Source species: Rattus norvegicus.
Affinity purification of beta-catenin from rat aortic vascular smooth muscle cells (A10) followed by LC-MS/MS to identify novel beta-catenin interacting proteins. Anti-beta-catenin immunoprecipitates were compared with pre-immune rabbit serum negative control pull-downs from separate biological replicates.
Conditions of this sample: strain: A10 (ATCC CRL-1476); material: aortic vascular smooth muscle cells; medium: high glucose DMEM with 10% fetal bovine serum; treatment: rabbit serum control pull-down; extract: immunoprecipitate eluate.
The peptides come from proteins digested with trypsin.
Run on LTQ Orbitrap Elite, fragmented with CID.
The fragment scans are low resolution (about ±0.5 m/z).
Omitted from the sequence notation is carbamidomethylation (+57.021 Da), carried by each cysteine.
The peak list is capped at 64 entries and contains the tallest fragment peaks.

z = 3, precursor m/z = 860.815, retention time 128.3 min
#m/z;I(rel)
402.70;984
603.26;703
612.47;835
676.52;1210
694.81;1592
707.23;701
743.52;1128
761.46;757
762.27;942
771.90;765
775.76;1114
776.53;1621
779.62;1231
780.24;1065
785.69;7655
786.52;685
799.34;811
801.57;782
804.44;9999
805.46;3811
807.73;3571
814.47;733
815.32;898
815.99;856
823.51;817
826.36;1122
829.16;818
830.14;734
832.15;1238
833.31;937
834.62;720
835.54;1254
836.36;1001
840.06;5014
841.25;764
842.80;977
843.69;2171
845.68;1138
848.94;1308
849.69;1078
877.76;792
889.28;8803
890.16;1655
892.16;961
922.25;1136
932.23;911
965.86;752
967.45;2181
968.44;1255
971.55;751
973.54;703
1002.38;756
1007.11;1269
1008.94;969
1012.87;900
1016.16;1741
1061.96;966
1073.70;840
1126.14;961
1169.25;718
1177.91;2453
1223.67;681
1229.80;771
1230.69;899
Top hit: LLPLLTSALHGLQQQYPAFSGVAR (99%)
Modified residues: none | Bonds covered: 11 of 23 | Order not fixed by the main ion series: P3-L5, A8-H10, G11-L12, A18-R24
Fragment annotation:
y8++: 402.70
y11++: 612.47
y12++: 676.52
y7: 707.23
b14++: 743.52
y14++: 761.46
y22+++: 785.69
y8: 804.44
y8 iso1: 805.46
b15++: 807.73
b16++: 889.28
y17++: 922.25
y18++: 965.86
y9: 967.45
y9 iso1: 968.44
y19++: 1016.16
y22++: 1177.91
y11: 1223.67
b12: 1229.80